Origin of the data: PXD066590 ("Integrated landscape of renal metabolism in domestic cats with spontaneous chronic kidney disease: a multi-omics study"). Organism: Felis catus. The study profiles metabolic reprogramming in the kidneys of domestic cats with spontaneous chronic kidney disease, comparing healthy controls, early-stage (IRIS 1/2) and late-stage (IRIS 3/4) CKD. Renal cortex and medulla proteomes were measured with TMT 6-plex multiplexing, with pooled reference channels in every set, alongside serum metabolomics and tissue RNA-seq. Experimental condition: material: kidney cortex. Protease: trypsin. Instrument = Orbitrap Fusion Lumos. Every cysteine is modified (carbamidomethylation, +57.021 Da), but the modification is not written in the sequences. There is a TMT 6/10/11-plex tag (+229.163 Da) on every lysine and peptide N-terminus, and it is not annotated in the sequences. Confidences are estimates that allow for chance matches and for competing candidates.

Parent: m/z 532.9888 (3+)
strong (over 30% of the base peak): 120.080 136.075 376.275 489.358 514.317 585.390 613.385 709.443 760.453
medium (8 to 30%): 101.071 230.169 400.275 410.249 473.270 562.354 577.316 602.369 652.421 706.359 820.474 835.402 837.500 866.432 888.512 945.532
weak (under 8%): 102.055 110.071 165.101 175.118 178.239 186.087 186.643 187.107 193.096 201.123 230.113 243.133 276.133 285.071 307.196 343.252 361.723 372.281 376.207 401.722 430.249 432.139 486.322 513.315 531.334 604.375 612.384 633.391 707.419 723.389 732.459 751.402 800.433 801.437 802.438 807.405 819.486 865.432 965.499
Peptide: GINVFQGYLK
Est. probability: 0.99
Modified residues: only the fixed ones
Theoretical neutral mass: 1595.9441 Da
Matched intensity: 74%
Backbone bonds with an ion: 8 of 9
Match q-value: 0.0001
Source protein: Long-chain-fatty-acid--CoA ligase (ACSL5, A0ABI7W132)
Organism: Felis catus
Order not shown by the fragments: G1-I2
Explained peaks:
- Imm-Q, 101.071
- Imm-F, 120.080
- Imm-Y, 136.075
- int QG, 186.087
- whole tag, 230.169
- int FQ, 276.133
- a2, 372.281
- y1, 376.275
- b2, 400.275
- a3, 486.322
- y2, 489.358
- b3, 514.317
- a4, 585.390
- b4, 613.385
- y3, 652.421
- y4, 709.443
- a5, 732.459
- b5, 760.453
- y5-NH3, 820.474
- y5, 837.500
- b6, 888.512
- b7, 945.532